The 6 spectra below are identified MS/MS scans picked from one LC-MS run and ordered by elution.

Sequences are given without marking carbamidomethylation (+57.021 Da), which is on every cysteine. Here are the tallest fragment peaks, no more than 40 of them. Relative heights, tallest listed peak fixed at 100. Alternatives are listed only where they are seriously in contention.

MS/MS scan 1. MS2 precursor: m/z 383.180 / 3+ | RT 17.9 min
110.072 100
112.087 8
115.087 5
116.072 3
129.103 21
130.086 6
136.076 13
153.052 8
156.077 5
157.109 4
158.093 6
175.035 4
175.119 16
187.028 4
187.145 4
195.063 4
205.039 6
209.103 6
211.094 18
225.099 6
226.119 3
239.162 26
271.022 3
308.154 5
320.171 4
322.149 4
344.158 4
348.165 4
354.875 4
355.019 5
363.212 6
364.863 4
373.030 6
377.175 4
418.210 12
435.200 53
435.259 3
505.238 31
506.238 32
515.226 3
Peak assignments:
- y(1) +R, 175.119
- y(4) +GGE, 418.210
- y(5) +S, 505.238
- b(2) +RY, 320.171
- b(3) +D, 435.200
- b(4) +A, 506.238
- b(5)^2 +H, 322.149
- y(1)-18, 157.109
- y(1)-17, 158.093
- y(3)-17, 344.158
- y(7)-18^2, 348.165
- p-18^3, 377.175
- int(AH), 209.103
- int(HS), 225.099
- imm H, 110.072
- imm R-17, 112.087
- imm Y, 136.076
Candidate peptides:
  RYDAHSGGER | 0.99
Monoisotopic mass: 1146.5166 Da
Intensity explained: 66%
Bond coverage: 6 of 9
Protein match: 26S proteasome regulatory subunit 4 homolog A (RPT2A, Q9SZD4)
Residues: 297-306
Stretches of unproven order: R1-Y2, G7-E9

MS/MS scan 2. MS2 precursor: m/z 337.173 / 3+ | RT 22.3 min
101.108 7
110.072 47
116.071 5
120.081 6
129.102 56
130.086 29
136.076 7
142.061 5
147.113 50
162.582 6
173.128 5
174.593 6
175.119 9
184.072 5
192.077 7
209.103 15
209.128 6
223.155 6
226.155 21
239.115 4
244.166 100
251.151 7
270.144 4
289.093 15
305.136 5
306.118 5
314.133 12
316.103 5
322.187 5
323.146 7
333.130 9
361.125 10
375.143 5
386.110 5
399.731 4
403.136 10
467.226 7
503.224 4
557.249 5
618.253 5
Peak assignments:
- y(1) +K, 147.113
- y(2) +P, 244.166
- y(1)-18, 129.102
- y(1)-17, 130.086
- y(2)-18, 226.155
- int(AH), 209.103
- int(HI-28), 223.155
- int(HI), 251.151
- int(TDP), 314.133
- int(AHI), 322.187
- int(NAH), 323.146
- int(HITD), 467.226
- imm K, 101.108
- imm H, 110.072
Candidate peptides:
  NNAHITDPK | 0.90
Monoisotopic mass: 1008.4989 Da
Intensity explained: 69%
Bond coverage: 2 of 8
Protein match: NADH dehydrogenase [ubiquinone] 1 alpha subcomplex subunit 6 (At3g12260, Q9LHI0)
Residues: 65-73
Stretches of unproven order: N1-D7

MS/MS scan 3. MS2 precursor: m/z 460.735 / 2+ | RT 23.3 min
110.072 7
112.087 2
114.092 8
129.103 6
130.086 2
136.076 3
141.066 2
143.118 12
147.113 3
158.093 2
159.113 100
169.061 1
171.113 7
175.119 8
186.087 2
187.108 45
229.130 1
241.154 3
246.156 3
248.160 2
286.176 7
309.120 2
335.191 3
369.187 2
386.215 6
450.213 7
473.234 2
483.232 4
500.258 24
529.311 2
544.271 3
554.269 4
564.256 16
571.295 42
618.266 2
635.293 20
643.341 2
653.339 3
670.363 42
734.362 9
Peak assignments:
- y(1) +R, 175.119
- y(2) +A, 246.156
- y(4) +GM(ox), 450.213
- y(5) +N, 564.256
- y(6) +A, 635.293
- y(7) +V, 734.362
- b(2) +SV, 187.108
- b(3) +V, 286.176
- y(1)-17, 158.093
- y(2)-17, 229.130
- y(4)-64, 386.215
- y(5)-64, 500.258
- y(6)-64, 571.295
- y(6)-17, 618.266
- y(7)-64, 670.363
- a(2), 159.113
- int(VA-28), 143.118
- int(VA), 171.113
- int(AN), 186.087
- imm R-17, 112.087
Candidate peptides:
  SVVANGM(ox)AR | 0.99
Monoisotopic mass: 919.4546 Da
Intensity explained: 85%
Bond coverage: 6 of 8
Stretches of unproven order: S1-V2, G6-M7

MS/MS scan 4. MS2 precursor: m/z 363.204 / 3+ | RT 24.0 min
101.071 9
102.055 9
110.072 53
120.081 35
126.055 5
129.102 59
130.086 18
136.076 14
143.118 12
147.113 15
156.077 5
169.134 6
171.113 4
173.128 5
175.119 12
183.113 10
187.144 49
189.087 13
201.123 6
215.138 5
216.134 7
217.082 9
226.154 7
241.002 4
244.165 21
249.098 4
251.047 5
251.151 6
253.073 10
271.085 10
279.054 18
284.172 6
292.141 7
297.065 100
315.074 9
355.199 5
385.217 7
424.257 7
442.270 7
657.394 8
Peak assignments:
- y(1) +K, 147.113
- y(2) +P, 244.165
- y(4) +PT, 442.270
- y(6) +SK, 657.394
- b(2) +TL, 215.138
- y(1)-18, 129.102
- y(1)-17, 130.086
- y(2)-18, 226.154
- y(4)-18, 424.257
- a(2), 187.144
- imm E, 102.055
Candidate peptides:
  TLSESKPTPK | 0.99
Monoisotopic mass: 1086.5921 Da
Intensity explained: 34%
Bond coverage: 5 of 9
Stretches of unproven order: T1-L2, S3-E4, S5-K6, P7-T8

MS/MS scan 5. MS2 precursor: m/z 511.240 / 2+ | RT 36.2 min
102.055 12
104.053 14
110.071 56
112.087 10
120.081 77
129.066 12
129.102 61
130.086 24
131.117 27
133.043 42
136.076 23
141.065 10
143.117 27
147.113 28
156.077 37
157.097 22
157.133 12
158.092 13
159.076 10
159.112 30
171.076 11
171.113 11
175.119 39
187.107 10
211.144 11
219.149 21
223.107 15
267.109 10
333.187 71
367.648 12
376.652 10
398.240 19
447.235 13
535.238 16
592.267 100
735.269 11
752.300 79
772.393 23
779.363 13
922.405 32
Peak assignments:
- y(1) +R, 175.119
- y(3) +TG, 333.187
- y(6) +GSD, 592.267
- y(7) +C, 752.300
- y(7)^2, 376.652
- y(9) +GL, 922.405
- b(2) +VG, 157.097
- y(1)-17, 158.092
- y(7)-17, 735.269
- y(7)-18^2, 367.648
- a(2), 129.102
- int(TG-18), 141.065
- int(GL-28), 143.117
- int(TG), 159.076
- int(GL), 171.113
- imm R-17, 112.087
- imm C(cam), 133.043
Candidate peptides:
  VGLCGSDTGR | 0.99
Monoisotopic mass: 1020.4658 Da
Intensity explained: 52%
Bond coverage: 6 of 9
Stretches of unproven order: G5-D7, T8-G9

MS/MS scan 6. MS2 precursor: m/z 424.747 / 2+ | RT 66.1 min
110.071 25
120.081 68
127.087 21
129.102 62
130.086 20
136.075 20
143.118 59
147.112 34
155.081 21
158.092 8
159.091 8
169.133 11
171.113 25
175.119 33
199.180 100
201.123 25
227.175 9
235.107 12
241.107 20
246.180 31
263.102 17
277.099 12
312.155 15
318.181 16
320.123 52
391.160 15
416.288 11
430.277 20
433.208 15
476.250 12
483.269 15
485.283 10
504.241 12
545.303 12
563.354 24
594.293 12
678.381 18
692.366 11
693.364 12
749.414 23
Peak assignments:
- y(1) +K, 147.112
- y(2) +V, 246.180
- y(4) +GL, 416.288
- y(5) +F, 563.354
- y(6) +D, 678.381
- y(7) +A, 749.414
- b(2) +VA, 171.113
- b(4) +DF, 433.208
- y(1)-18, 129.102
- y(1)-17, 130.086
- a(2), 143.118
- int(FGL), 318.181
- int(DFG), 320.123
- int(ADFG), 391.160
- imm F, 120.081
Candidate peptides:
  VADFGLVK | 0.99
Monoisotopic mass: 847.4804 Da
Intensity explained: 50%
Bond coverage: 6 of 7
Stretches of unproven order: G5-L6

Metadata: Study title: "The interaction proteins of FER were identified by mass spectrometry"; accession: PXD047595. Sample source (organism): Arabidopsis thaliana. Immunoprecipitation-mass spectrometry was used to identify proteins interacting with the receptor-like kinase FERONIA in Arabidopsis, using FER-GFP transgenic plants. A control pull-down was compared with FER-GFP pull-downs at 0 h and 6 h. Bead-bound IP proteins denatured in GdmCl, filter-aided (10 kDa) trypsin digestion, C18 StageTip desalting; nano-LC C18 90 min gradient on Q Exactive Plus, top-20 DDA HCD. Sample details: genotype: FER-GFP transgenic; treatment: FER-GFP pull-down. Digested with trypsin. Spectra were recorded on Q Exactive Plus using HCD fragmentation.